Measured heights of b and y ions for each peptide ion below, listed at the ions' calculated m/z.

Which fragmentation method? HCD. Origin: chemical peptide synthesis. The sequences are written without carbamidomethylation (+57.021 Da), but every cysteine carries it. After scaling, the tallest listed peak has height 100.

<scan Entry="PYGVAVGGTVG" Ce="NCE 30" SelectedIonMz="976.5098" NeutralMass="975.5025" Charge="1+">
<mz>261.123 318.145 417.213 488.250 560.304 587.319 802.409 901.478</mz>
<intensity>22 50 57 100 9 46 11 9</intensity>
<ion>"b2" "b3" "b4" "b5" "y7" "b6" "b9" "b10"</ion>
</scan>

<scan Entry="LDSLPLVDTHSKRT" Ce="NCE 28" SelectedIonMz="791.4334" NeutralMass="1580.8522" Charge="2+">
<mz>120.066 229.118 276.167 316.150 404.262 429.234 491.294 526.287 577.320 628.353 633.862 677.378 729.400 731.904 734.891 844.427 943.496 1056.580 1153.632 1353.749</mz>
<intensity>2 13 4 38 3 4 5 3 100 4 11 26 15 6 6 19 12 7 94 3</intensity>
<ion>"y1" "b2" "y2" "b3" "y3" "b4" "y4" "b5" "y10(2+)" "y5" "y11(2+)" "y12(2+)" "y6" "b13(2+)" "y13(2+)" "y7" "y8" "y9" "y10" "y12"</ion>
</scan>

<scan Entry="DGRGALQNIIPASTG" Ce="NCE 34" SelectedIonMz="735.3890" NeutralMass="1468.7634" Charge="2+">
<mz>177.087 264.119 335.156 349.683 406.704 432.209 457.215 463.246 545.293 570.299 698.358 812.401 925.485 1038.569 1206.659 1293.691</mz>
<intensity>10 15 3 5 20 96 3 12 7 6 11 43 57 100 6 2</intensity>
<ion>"y2" "y3" "y4" "b7(2+)" "b8(2+)" "y5" "b5" "b9(2+)" "y6" "b6" "b7" "b8" "b9" "b10" "b12" "b13"</ion>
</scan>

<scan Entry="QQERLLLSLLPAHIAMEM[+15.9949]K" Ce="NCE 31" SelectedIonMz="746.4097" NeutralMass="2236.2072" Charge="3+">
<mz>147.113 294.148 384.722 423.191 438.209 441.264 473.728 484.780 522.254 541.322 554.231 578.796 597.864 625.268 655.352 738.352 768.436 806.980 842.499 875.411 881.520 908.019 946.448 968.552 972.540 1043.501 1081.636 1156.585 1194.720 1362.810</mz>
<intensity>17 24 4 4 22 13 5 49 90 16 5 11 9 25 4 22 10 11 15 19 10 3 8 31 12 100 56 8 56 7</intensity>
<ion>"y1" "y2" "b6(2+)" "y3" "y7(2+)" "b7(2+)" "y8(2+)" "b8(2+)" "y9(2+)" "b9(2+)" "y4" "y10(2+)" "b10(2+)" "y5" "b5" "y6" "b6" "b14(2+)" "b15(2+)" "y7" "b7" "b16(2+)" "y8" "b8" "b17(2+)" "y9" "b9" "y10" "b10" "b12"</ion>
</scan>

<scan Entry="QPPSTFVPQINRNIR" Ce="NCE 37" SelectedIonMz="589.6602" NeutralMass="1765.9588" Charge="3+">
<mz>175.119 226.119 402.246 505.796 555.331 628.865 679.389 722.905 771.431 1010.585</mz>
<intensity>12 3 2 32 10 25 17 33 100 14</intensity>
<ion>"y1" "b2" "y3" "y8(2+)" "y9(2+)" "y10(2+)" "y11(2+)" "y12(2+)" "y13(2+)" "y8"</ion>
</scan>

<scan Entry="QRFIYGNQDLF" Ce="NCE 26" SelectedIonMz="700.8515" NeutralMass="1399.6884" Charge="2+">
<mz>166.086 279.170 285.167 394.197 432.235 440.227 504.257 522.256 545.319 561.770 618.312 693.320 708.383 765.404 856.384 879.447 1007.506 1122.533 1235.617</mz>
<intensity>14 18 9 2 4 4 13 3 42 100 15 2 35 8 7 14 10 45 6</intensity>
<ion>"y1" "y2" "b2" "y3" "b3" "b7(2+)" "b8(2+)" "y4" "b4" "b9(2+)" "b10(2+)" "y6" "b5" "b6" "y7" "b7" "b8" "b9" "b10"</ion>
</scan>

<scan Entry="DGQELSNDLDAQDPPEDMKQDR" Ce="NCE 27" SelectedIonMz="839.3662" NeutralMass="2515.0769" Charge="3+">
<mz>173.056 175.119 290.146 301.114 430.157 509.735 543.241 558.261 615.775 630.273 677.340 715.322 772.836 792.367 829.378 859.343 943.913 972.427 987.429 1018.462 1043.971 1108.492 1115.515 1230.542</mz>
<intensity>10 9 5 18 27 8 15 100 5 5 6 13 9 6 8 16 20 9 51 8 27 21 70 5</intensity>
<ion>"b2" "y1" "y2" "b3" "b4" "y8(2+)" "b5" "y9(2+)" "y10(2+)" "b6" "y5" "y12(2+)" "y13(2+)" "y6" "y14(2+)" "b8" "y16(2+)" "b9" "y17(2+)" "y8" "y18(2+)" "y19(2+)" "y9" "y10"</ion>
</scan>

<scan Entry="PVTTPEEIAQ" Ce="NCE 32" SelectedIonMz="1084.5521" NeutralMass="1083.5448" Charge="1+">
<mz>147.076 197.128 218.114 298.176 331.198 399.224 460.240 496.277 625.319 686.336 754.362 787.383 867.446 938.483</mz>
<intensity>12 36 14 42 4 59 9 5 20 100 61 11 26 20</intensity>
<ion>"y1" "b2" "y2" "b3" "y3" "b4" "y4" "b5" "b6" "y6" "b7" "y7" "b8" "b9"</ion>
</scan>

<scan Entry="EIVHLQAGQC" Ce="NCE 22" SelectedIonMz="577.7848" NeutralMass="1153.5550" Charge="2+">
<mz>179.048 364.129 424.735 435.166 488.764 720.404 791.441 848.462 976.521</mz>
<intensity>100 20 9 22 9 45 39 22 74</intensity>
<ion>"y1" "y3" "b8(2+)" "y4" "b9(2+)" "b6" "b7" "b8" "b9"</ion>
</scan>

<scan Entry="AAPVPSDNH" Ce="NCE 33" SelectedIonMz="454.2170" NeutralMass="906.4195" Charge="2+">
<mz>143.081 156.077 240.134 270.120 285.119 385.147 472.179 569.231 668.300 765.353</mz>
<intensity>5 17 10 9 17 5 6 100 5 4</intensity>
<ion>"b2" "y1" "b3" "y2" "y5(2+)" "y3" "y4" "y5" "y6" "y7"</ion>
</scan>

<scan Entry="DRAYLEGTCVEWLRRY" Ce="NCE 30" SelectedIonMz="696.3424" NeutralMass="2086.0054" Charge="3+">
<mz>182.081 272.135 338.182 397.227 453.719 506.236 619.320 670.332 734.854 748.362 791.396 805.384 872.927 875.422 906.432 908.446 1066.462 1294.573</mz>
<intensity>24 24 18 71 6 6 18 100 29 35 41 12 29 12 24 59 12 18</intensity>
<ion>"y1" "b2" "y2" "y5(2+)" "b8(2+)" "b4" "b5" "y10(2+)" "y11(2+)" "b6" "y12(2+)" "b7" "y13(2+)" "b14(2+)" "b8" "y14(2+)" "b9" "b11"</ion>
</scan>